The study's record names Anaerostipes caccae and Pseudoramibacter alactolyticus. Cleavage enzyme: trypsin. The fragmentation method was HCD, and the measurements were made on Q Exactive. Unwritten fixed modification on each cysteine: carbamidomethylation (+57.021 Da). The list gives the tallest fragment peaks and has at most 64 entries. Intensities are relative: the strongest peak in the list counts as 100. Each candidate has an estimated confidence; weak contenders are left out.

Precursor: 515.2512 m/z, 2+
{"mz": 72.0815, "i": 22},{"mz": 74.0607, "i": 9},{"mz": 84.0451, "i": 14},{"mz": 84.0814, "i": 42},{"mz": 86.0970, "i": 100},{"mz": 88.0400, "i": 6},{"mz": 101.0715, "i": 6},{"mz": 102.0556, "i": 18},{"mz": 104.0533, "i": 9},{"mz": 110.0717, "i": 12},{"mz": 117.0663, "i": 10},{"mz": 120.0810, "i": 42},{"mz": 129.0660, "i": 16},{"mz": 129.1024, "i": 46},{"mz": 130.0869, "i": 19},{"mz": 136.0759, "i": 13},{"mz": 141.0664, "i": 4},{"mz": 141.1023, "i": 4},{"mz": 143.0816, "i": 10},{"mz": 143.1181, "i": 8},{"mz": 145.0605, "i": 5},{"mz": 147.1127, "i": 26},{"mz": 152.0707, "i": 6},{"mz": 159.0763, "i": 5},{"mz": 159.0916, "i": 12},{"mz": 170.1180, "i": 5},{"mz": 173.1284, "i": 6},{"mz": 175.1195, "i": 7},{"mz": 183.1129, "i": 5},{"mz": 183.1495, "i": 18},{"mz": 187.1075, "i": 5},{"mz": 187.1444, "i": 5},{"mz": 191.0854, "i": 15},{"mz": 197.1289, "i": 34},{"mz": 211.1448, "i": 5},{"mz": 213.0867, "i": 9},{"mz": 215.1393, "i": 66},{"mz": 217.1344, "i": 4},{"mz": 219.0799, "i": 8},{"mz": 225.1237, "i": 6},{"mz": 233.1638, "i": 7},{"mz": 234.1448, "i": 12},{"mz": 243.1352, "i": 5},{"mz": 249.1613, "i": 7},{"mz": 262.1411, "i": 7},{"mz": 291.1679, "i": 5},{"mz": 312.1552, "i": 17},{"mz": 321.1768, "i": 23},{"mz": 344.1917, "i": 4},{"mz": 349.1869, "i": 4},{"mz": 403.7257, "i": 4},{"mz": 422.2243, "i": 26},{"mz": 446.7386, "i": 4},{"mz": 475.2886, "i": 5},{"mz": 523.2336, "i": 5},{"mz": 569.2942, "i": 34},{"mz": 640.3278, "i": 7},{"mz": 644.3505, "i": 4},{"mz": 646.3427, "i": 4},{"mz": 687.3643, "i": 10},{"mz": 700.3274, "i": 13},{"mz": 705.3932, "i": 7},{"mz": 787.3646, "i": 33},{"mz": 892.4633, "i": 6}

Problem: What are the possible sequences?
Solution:
  EISMFTSSK, high

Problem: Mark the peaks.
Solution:
* 147.1127 = y1
* 234.1448 = y2
* 321.1768 = y3
* 422.2243 = y4
* 569.2942 = y5
* 700.3274 = y6
* 787.3646 = y7
* 243.1352 = b2
* 129.1024 = y1-18
* 130.0869 = y1-17
* 225.1237 = b2-18
* 312.1552 = b3-18
* 102.0556 = a1
* 215.1393 = a2
* 191.0854 = int(SM-28)
* 219.0799 = int(SM)
* 74.0607 = T immonium
* 84.0451 = E-18 immonium
* 84.0814 = K-17 immonium
* 86.0970 = L/I immonium
* 104.0533 = M immonium
* 120.0810 = F immonium

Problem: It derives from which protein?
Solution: Transcriptional regulator, AsnC family (ANACAC_02011, B0MEL6, Anaerostipes caccae), residues 117 to 125.

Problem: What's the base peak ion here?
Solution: m/z 86.0970 represents L/I immonium, namely the immonium ion of leucine or isoleucine.